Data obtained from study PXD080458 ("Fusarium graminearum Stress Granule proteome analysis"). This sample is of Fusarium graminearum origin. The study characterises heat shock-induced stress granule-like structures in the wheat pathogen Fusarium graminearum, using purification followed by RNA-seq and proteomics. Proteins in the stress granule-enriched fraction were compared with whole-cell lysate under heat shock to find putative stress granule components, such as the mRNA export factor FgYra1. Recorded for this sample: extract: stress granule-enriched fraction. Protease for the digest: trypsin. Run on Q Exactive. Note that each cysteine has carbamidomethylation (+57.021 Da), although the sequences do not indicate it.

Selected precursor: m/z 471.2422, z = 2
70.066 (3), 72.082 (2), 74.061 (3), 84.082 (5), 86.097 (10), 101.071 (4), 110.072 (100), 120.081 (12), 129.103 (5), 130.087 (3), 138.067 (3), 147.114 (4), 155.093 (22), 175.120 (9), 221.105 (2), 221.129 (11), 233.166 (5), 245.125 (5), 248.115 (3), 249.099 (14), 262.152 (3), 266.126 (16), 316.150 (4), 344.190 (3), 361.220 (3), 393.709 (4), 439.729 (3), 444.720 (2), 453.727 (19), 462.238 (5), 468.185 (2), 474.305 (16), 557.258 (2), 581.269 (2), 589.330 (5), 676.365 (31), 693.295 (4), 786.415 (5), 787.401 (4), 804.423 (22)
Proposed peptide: HQSDLVSR [very strong, 99%]
Calculated monoisotopic mass: 940.4726 Da | Matched intensity: 72% | Cleavages seen: 7 of 7 | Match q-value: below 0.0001 | Protein: Large ribosomal subunit protein uL4m (FUG_LOCUS237197, A0A4U9ELW6) | Position in protein: 295-302
Fragment matches: 72.082 is V immonium, 86.097 is L/I immonium, 101.071 is Q immonium, 110.072 is H immonium, 175.120 is y1+, 245.125 is y2-NH3+, 248.115 is b2-H2O+, 249.099 is b2-NH3+, 262.152 is y2+, 266.126 is b2+, 316.150 is internal SDL, 344.190 is y3-NH3+, 361.220 is y3+, 393.709 is y7-H2O++, 462.238 is precursor-H2O++, 468.185 is b4+, 474.305 is y4+, 581.269 is b5+, 589.330 is y5+, 676.365 is y6+, 786.415 is y7-H2O+, 787.401 is y7-NH3+, 804.423 is y7+